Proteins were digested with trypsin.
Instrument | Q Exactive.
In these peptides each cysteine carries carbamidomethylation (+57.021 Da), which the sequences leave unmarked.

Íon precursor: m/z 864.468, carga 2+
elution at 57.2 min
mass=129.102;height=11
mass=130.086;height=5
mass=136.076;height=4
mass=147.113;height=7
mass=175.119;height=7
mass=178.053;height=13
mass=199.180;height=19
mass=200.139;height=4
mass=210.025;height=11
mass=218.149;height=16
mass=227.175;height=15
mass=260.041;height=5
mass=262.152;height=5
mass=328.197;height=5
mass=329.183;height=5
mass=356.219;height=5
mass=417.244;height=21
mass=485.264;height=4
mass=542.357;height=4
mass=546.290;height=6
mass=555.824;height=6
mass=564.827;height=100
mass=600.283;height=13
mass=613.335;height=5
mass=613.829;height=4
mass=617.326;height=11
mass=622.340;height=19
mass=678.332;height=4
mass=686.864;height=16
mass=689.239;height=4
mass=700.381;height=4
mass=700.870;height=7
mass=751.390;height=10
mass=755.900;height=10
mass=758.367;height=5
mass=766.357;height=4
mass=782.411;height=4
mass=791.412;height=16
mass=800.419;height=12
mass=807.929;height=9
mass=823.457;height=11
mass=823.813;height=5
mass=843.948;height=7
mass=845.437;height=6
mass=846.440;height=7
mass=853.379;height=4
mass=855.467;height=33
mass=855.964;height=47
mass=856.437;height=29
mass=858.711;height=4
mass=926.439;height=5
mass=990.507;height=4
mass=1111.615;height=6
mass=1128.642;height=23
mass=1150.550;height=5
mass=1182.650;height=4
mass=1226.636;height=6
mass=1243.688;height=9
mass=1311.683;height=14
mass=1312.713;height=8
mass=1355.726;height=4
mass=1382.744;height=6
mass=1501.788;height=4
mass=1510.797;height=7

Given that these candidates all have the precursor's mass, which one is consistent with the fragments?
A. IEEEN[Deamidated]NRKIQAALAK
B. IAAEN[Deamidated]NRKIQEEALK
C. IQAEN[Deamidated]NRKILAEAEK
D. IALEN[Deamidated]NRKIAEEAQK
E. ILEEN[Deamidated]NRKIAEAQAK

Option E. The counts of b and y ions that match are 6 for A, 3 for B, 3 for C, 4 for D and 24 for E.

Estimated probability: 99%
Fragment assignments:
129.102 → y1-H2O
130.086 → y1-NH3
147.113 → y1
199.180 → a2
200.139 → y2-H2O
218.149 → y2
227.175 → b2
328.197 → y3-H2O
329.183 → y3-NH3
356.219 → b3
417.244 → y4
485.264 → b4
546.290 → y5
555.824 → y10-H2O²⁺
564.827 → y10²⁺
600.283 → b5
613.335 → y11-H2O²⁺
613.829 → y11-NH3²⁺
617.326 → y6
622.340 → y11²⁺
686.864 → y12²⁺
751.390 → y13²⁺
755.900 → b13²⁺
782.411 → b14-H2O²⁺
791.412 → b14²⁺
807.929 → y14²⁺
855.467 → prec-H2O²⁺
855.964 → prec-NH3²⁺
1111.615 → b9
1128.642 → y10
1182.650 → b10
1226.636 → y11-NH3
1243.688 → y11
1311.683 → b11
1382.744 → b12
1501.788 → y13
1510.797 → b13